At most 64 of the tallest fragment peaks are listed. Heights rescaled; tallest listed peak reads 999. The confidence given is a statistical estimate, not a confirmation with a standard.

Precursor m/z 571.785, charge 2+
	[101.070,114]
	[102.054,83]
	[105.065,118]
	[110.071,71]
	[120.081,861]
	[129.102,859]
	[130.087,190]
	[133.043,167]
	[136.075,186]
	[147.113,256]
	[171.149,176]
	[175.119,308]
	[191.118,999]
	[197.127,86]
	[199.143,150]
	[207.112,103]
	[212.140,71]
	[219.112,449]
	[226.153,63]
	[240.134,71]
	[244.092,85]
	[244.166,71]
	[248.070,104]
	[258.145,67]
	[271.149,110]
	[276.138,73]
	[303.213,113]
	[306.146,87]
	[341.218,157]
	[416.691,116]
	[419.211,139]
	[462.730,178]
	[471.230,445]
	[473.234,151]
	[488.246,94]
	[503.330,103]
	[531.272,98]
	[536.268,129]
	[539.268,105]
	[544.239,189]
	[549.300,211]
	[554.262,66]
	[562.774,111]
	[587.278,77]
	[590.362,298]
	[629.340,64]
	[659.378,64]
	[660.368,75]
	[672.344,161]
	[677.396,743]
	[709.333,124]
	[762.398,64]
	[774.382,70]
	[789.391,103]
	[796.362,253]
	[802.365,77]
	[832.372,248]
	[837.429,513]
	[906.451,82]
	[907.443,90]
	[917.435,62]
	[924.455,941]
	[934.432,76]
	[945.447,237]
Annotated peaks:
m/z 147.113: y1 +K
m/z 303.213: y2 +R
m/z 503.330: y4 +SI
m/z 590.362: y5 +S
m/z 677.396: y6 +S
m/z 837.429: y7 +C(cam)
m/z 419.211: y7^2
m/z 924.455: y8 +S
m/z 462.730: y8^2
m/z 536.268: y9^2 +F
m/z 219.112: b2 +AF
m/z 306.146: b3 +S
m/z 129.102: y1-H2O
m/z 130.087: y1-NH3
m/z 659.378: y6-H2O
m/z 660.368: y6-NH3
m/z 906.451: y8-H2O
m/z 907.443: y8-NH3
m/z 191.118: a2
m/z 562.774: prec-H2O^2
m/z 248.070: SC(cam) internal
m/z 120.081: imm(F)
m/z 133.043: imm(C(cam))
First choice: AFSC(cam)SSSIRK [0.99]
Mods: carbamidomethylation on C4
Molecular formula: C47H79N15O16S
Matched intensity: 59%
Backbone bonds with an ion: 8 of 9
Precursor neutral mass: 1141.555 Da
Residues the ladder does not order: S7-I8

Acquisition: Sample conditions: run type: standard. Ions fragmented via HCD. These are synthetic peptides, not a digest.